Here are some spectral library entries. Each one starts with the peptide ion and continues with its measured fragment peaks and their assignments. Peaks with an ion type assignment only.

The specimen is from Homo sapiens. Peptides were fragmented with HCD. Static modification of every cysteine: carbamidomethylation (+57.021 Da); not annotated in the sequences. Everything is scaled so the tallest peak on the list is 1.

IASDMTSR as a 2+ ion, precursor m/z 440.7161
157.1348 [0.46] [a2]
158.0932 [0.03] [y1-17]
159.0769 [0.01] [AS internal]
175.1204 [0.13] [y1]
185.1301 [0.28] [b2]
245.1273 [0.02] [y2-17]
262.1531 [0.06] [y2]
346.1747 [0.02] [y3-17]
363.2031 [0.11] [y3]
476.2284 [0.02] [y4-18]
494.2430 [0.59] [y4]
609.2720 [0.08] [y5]
678.2932 [0.06] [y6-18]
679.2827 [0.02] [y6-17]
696.3036 [1.00] [y6]
749.3307 [0.13] [y7-18]
767.3425 [0.45] [y7]
Chance of being right: 0.99

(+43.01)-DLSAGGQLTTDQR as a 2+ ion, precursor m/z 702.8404
159.0403 [0.08] [b1]
175.1192 [0.25] [y1]
183.1130 [0.08] [LS-18 internal]
186.0874 [0.05] [GQ internal]
201.1235 [0.13] [LS internal]
242.1504 [0.08] [QL internal]
243.1096 [0.10] [GGQ internal]
272.1242 [0.33] [b2]
286.1519 [0.07] [y2-17]
303.1777 [0.99] [y2]
341.1457 [0.61] [b3-18]
359.1563 [0.12] [b3]
401.1777 [0.10] [y3-17]
412.1831 [0.20] [b4-18]
418.2048 [0.11] [y3]
487.2174 [0.06] [b5]
519.2514 [0.21] [y4]
620.3003 [0.45] [y5]
733.3843 [0.32] [y6]
844.4246 [0.07] [y7-17]
861.4417 [0.13] [y7]
918.4647 [0.30] [y8]
957.4830 [0.07] [y9-18]
975.4866 [1.00] [y9]
1046.5240 [0.44] [y10]
1133.5557 [0.28] [y11]
Chance of being right: 0.99

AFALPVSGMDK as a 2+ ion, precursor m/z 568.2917
120.0804 [0.39] [immonium F]
129.1017 [0.07] [y1-18]
130.0857 [0.04] [y1-17]
147.1123 [0.07] [y1]
157.1329 [0.04] [AL-28 internal]
169.0958 [0.02] [VS-18 internal]
169.1327 [0.06] [PV-28 internal]
185.1276 [0.03] [AL internal]
187.1065 [0.03] [VS internal]
191.1170 [0.42] [a2]
197.1275 [0.05] [PV internal]
219.1117 [0.72] [b2]
262.1381 [0.04] [y2]
284.1591 [0.03] [PVS internal]
290.1484 [0.67] [b3]
341.1794 [0.04] [PVSG internal]
367.1784 [0.09] [y7^2+]
391.1275 [0.03] [SGMD internal]
393.1770 [0.03] [y3]
472.2200 [0.04] [PVSGM internal]
537.2314 [0.25] [y5]
587.2465 [0.10] [PVSGMD internal]
636.3003 [0.08] [y6]
715.3356 [0.04] [y7-18]
733.3507 [1.00] [y7]
846.4343 [0.13] [y8]
917.4702 [0.25] [y9]
Chance of being right: 0.99

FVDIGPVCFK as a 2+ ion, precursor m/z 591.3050
84.0812 [0.03] [immonium K-17]
86.0969 [0.16] [immonium L/I]
120.0809 [1.00] [immonium F]
129.1023 [0.06] [y1-18]
133.0432 [0.03] [immonium C(cam)]
147.1123 [0.03] [y1]
155.0810 [0.04] [GP internal]
169.1336 [0.05] [PV-28 internal]
197.1284 [0.04] [PV internal]
201.1236 [0.07] [DI-28 internal]
219.1490 [0.64] [a2]
229.1183 [0.03] [DI internal]
247.1438 [0.16] [b2]
254.1499 [0.04] [GPV internal]
268.1672 [0.03] [IGP internal]
294.1822 [0.04] [y2]
357.1589 [0.05] [PVC internal]
362.1707 [0.15] [b3]
414.1815 [0.03] [GPVC internal]
454.2112 [0.20] [y3]
650.3337 [0.07] [y5]
707.3535 [0.18] [y6]
820.4390 [0.04] [y7]
935.4623 [0.10] [y8]
Chance of being right: 0.99

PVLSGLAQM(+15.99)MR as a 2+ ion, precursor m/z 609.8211
169.1348 [1.00] [a2]
175.1203 [0.13] [y1]
197.1300 [0.71] [b2]
201.1248 [0.04] [LS internal]
306.1625 [0.05] [y2]
310.2145 [0.15] [b3]
436.2593 [0.03] [b5-18]
453.1974 [0.04] [y3]
454.2688 [0.04] [b5]
517.2585 [0.06] [y4-64]
581.2577 [0.09] [y4]
588.2960 [0.18] [y5-64]
652.2957 [0.19] [y5]
701.3810 [0.10] [y6-64]
758.4034 [0.30] [y7-64]
765.3831 [0.06] [y6]
822.4016 [0.15] [y7]
845.4355 [0.52] [y8-64]
909.4339 [0.31] [y8]
958.5208 [0.72] [y9-64]
1022.5196 [0.36] [y9]
1057.5918 [0.06] [y10-64]
1121.5916 [0.04] [y10]
Chance of being right: 0.95
Not ruled out: PVLSGLAQMM(+15.99)R [0.05]